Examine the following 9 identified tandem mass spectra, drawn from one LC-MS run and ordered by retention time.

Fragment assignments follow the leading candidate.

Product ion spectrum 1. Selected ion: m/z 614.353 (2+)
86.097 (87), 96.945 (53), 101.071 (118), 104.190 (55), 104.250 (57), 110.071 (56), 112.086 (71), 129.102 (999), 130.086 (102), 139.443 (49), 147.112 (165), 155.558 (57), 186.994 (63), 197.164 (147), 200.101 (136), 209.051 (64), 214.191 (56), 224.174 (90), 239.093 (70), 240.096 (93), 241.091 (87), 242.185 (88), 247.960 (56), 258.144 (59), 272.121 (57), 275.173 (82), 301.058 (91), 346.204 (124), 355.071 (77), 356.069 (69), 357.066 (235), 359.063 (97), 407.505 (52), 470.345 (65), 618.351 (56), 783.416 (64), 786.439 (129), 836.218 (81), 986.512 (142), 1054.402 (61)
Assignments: y1 (147.112), y2 (275.173), y3 (346.204), y8 (786.439), y10 (986.512), b2 (242.185), b8 (783.416), y1-18 (129.102), y1-17 (130.086), y2-17 (258.144), b2-18 (224.174), a2 (214.191), int. AEA (272.121), immonium L/I (86.097), immonium Q (101.071)
Hits:
#1 KIAEAAQAVAQK, fairly high, 90%
Modifications: none | Calculated monoisotopic mass: 1226.6983 Da | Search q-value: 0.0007 | Order taken from the database: K1-I2, A3-E4, A5-A8

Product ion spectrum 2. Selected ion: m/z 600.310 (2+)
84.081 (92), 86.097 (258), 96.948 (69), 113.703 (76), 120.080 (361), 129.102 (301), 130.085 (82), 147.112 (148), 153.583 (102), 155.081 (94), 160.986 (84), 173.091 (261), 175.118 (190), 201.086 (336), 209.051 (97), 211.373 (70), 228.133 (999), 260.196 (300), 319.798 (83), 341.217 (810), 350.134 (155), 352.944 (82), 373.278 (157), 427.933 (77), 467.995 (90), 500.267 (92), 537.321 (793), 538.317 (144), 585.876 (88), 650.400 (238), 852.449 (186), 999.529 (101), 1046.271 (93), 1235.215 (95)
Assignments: y1 (175.118), y4 (537.321), y5 (650.400), y7 (852.449), y8 (999.529), y8(2+) (500.267), b2 (201.086), a2 (173.091), int. FSD (350.134), immonium K-17 (84.081), immonium L/I (86.097), immonium F (120.080)
Hits:
#1 AEFSDIPHKR, fairly high, 90%
Modifications: none | Calculated monoisotopic mass: 1198.6095 Da | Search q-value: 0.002 | Order taken from the database: A1-E2, S4-D5, P7-K9

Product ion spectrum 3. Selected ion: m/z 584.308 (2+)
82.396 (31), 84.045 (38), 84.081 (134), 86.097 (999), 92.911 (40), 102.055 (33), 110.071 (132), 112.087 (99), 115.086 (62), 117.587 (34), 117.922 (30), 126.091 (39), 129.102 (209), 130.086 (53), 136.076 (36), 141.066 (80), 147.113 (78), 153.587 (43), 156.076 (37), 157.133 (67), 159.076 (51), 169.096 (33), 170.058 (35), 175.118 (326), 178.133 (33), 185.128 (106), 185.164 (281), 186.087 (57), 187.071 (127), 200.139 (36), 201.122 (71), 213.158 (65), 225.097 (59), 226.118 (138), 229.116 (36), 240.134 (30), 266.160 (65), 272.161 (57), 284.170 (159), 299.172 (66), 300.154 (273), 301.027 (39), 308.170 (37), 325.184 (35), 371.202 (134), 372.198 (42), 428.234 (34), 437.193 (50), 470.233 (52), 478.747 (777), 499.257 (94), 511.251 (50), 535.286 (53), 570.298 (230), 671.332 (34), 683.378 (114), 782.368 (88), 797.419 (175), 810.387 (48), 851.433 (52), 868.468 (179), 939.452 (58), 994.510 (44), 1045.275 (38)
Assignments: y1 (147.113), y2 (284.170), y3 (371.202), y4 (499.257), y5 (570.298), y6 (683.378), y8 (868.468), b2 (187.071), b3 (300.154), b8 (797.419), b10(2+) (511.251), y1-18 (129.102), y1-17 (130.086), y2-18 (266.160), y8-17 (851.433), a2 (159.076), a3 (272.161), int. LA-28 (157.133), int. LA (185.128), int. AN (186.087), int. DL-28 (201.122), int. SH (225.097), int. DL (229.116), int. LAN (299.172), immonium Q-17 (84.045), immonium K-17 (84.081), immonium L/I (86.097), immonium H (110.071)
Hits:
#1 ADLANLAQSHK, high, 99%
Modifications: none | Calculated monoisotopic mass: 1166.6044 Da | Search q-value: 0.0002 | Order taken from the database: A1-D2, A4-N5

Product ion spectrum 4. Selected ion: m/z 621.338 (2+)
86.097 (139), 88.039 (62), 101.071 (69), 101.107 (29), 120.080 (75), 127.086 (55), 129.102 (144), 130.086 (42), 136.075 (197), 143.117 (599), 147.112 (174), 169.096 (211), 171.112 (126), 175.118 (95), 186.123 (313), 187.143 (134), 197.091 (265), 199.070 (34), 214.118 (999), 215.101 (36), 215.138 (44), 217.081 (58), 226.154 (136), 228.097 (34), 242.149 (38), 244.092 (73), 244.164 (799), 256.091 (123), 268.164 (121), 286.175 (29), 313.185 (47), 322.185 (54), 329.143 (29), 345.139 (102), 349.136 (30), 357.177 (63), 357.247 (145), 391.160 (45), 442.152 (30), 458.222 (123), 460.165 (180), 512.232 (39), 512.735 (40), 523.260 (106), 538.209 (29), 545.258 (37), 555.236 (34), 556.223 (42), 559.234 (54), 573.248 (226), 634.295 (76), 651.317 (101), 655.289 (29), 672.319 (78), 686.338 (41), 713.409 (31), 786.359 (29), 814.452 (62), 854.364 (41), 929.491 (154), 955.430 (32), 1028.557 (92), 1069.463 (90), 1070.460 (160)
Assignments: y1 (147.112), y2 (244.164), y3 (357.247), y6 (713.409), y8 (929.491), y9 (1028.557), b2 (214.118), b3 (313.185), y1-18 (129.102), y1-17 (130.086), y2-18 (226.154), b2-17 (197.091), b5-17 (512.232), a2 (186.123), int. DT-18 (199.070), int. VD (215.101), int. DT (217.081), int. QI (242.149), int. DQ (244.092), int. NVD (329.143), int. TDQ (345.139), int. DQI (357.177), int. TDQI (458.222), int. DTDQ (460.165), immonium L/I (86.097), immonium D (88.039), immonium Q (101.071), immonium K (101.107)
Hits:
#1 VNVDTDQIIPK, high, 99%
Modifications: none | Calculated monoisotopic mass: 1240.6663 Da | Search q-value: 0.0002 | Order taken from the database: V1-N2, D4-T5, D6-I8

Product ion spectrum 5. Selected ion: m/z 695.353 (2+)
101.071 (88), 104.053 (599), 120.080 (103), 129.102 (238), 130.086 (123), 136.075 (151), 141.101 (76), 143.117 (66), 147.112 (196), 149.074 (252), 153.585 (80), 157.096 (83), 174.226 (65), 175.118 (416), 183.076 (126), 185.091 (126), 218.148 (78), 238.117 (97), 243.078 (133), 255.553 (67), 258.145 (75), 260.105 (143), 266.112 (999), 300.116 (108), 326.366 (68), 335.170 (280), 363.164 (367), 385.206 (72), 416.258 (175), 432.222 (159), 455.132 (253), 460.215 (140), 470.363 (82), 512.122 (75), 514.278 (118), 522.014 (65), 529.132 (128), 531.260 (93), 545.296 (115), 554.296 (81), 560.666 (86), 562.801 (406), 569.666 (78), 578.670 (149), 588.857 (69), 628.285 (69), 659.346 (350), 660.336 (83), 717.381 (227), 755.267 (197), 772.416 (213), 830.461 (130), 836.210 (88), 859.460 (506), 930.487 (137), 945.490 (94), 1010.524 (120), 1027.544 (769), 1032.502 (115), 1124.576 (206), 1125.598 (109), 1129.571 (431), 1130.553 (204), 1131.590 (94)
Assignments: y1 (175.118), y3 (416.258), y4 (545.296), y5 (659.346), y6 (772.416), y7 (859.460), y8 (930.487), y9 (1027.544), y9(2+) (514.278), y10 (1124.576), y10(2+) (562.801), b3 (266.112), b4 (363.164), b5 (460.215), b6 (531.260), y9-17 (1010.524), y10-17(2+) (554.296), a3 (238.117), a4 (335.170), a5 (432.222), immonium Q (101.071)
Hits:
#1 [Gln->pyro-Glu]-QGPPPASINEQIR, fairly high, 90%
Modifications: cyclisation to pyroglutamate on the N-terminus | Calculated monoisotopic mass: 1388.7048 Da | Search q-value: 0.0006 | Order taken from the database: Q1-P3, Q11-I12
Likely co-fragmented peptide: MQPSDISVDQIR, charge 2, m/z 694.84; its peaks: b2 (260.105), y6 (717.381), y7 (830.461), y8 (945.490), y10 (1129.571)

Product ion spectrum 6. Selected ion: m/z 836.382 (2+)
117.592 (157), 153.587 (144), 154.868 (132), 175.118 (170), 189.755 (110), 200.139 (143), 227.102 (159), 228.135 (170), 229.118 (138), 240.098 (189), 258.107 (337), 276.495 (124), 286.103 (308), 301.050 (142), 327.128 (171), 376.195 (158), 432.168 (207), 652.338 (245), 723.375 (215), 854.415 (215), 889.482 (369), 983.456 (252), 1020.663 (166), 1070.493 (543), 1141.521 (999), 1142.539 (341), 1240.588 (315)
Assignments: y1 (175.118), y3 (376.195), y5 (652.338), y6 (723.375), y7 (854.415), y8 (983.456), y9 (1070.493), y10 (1141.521), y11 (1240.588), b4 (432.168), b3-18 (286.103), int. QV-28 (200.139), int. QV (228.135), int. EQ-18 (240.098), int. EQ (258.107)
Hits:
#1 SSEQVASEMAYLSNR, high, 99%
Modifications: none | Calculated monoisotopic mass: 1670.7570 Da | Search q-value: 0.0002 | Order taken from the database: S1-Q4, Y11-L12, S13-N14

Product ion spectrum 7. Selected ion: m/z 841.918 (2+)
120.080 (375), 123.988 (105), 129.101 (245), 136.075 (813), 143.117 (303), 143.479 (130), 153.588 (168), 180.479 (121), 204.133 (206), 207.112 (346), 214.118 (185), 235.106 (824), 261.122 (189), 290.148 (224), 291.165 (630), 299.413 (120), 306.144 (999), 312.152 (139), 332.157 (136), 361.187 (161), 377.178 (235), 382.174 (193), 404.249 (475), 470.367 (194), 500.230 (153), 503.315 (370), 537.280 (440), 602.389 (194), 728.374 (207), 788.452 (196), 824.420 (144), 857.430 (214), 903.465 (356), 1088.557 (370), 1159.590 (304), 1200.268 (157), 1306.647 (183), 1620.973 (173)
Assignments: y2 (204.133), y3 (291.165), y4 (404.249), y5 (503.315), y6 (602.389), y8 (788.452), y9 (903.465), y11 (1088.557), y12 (1159.590), y13 (1306.647), b2 (235.106), b3 (306.144), b4 (377.178), y1-18 (129.101), a2 (207.112), int. AAA (214.118), int. AAF (290.148), int. AAAF (361.187), immonium F (120.080), immonium Y (136.075)
Hits:
#1 YAAAFAGQDGEVVISGK, high, 99%
Modifications: none | Calculated monoisotopic mass: 1681.8312 Da | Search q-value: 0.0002 | Order taken from the database: Y1-A2, G7-Q8, G10-E11, G16-K17

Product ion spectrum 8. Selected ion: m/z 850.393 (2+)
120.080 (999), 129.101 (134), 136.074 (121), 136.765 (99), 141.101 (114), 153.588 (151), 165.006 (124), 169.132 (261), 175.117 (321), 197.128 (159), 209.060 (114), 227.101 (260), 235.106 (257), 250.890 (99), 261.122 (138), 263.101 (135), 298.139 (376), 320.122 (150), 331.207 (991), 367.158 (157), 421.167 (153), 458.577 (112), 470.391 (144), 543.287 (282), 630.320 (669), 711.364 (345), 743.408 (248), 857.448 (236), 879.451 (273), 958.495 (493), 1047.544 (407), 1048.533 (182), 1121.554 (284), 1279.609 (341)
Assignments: y1 (175.117), y3 (331.207), y5 (543.287), y6 (630.320), y7 (743.408), y8 (857.448), y9 (958.495), y10 (1121.554), y12 (1279.609), b3 (320.122), b4 (421.167), immonium F (120.080), immonium Y (136.074)
Hits:
#1 DGFTGTYTNISPDGVR, high, 99%
Modifications: none | Calculated monoisotopic mass: 1698.7849 Da | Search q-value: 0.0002 | Order taken from the database: D1-F3, G5-T6, P12-D13, G14-V15

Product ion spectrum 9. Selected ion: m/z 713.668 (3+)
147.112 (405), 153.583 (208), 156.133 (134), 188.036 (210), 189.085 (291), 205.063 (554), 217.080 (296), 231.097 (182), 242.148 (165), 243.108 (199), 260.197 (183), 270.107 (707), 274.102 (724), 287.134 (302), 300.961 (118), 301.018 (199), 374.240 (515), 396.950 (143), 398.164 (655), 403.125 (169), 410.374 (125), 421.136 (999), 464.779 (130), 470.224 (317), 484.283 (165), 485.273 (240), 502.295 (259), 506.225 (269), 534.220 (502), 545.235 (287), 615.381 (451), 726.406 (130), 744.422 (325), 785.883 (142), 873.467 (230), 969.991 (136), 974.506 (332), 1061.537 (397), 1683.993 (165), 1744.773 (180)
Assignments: y1 (147.112), y2 (260.197), y3 (374.240), y4 (502.295), y5 (615.381), y6 (744.422), y7 (873.467), y8 (974.506), y9 (1061.537), b2 (217.080), b3 (274.102), b4 (421.136), b5 (534.220), y4-18 (484.283), y4-17 (485.273), y6-18 (726.406), b4-18 (403.125), b5-64 (470.224), a2 (189.085), a5 (506.225), int. GM[Oxidation] (205.063), int. TE (231.097), int. LQ (242.148), int. QN (243.108), int. PGD (270.107), int. PGDQ (398.164), int. PGDQF (545.235)
Hits:
#1 SEGM[Oxidation]IPGDQFSTEELQNLK, high, 99%
Modifications: oxidation on M4 | Calculated monoisotopic mass: 2137.9838 Da | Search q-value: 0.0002 | Order taken from the database: S1-E2, P6-F10

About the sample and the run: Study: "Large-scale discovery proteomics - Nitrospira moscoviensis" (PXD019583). The sample is from Nitrospira moscoviensis. Soluble proteins: bead/sonication lysis, TCA precipitation, urea, DTT/IAM, trypsin, high pH RP fractionation (8 fractions). Membranes: French press, ultracentrifugation, DDM solubilisation, LysC/trypsin/chymotrypsin digests, Oasis HLB. Nano-LC DDA on Q Exactive Plus, duplicate injections. Sample details: run type: fraction series; strain: M-1; genome: NZ_CP011801.1; material: cells; medium: NOB mineral salts medium with nitrite; setting: membrane bioreactor, steady state; extract: soluble protein fraction, high pH reversed-phase fractionated; fraction: high pH fraction 3. Proteins were proteolysed with trypsin.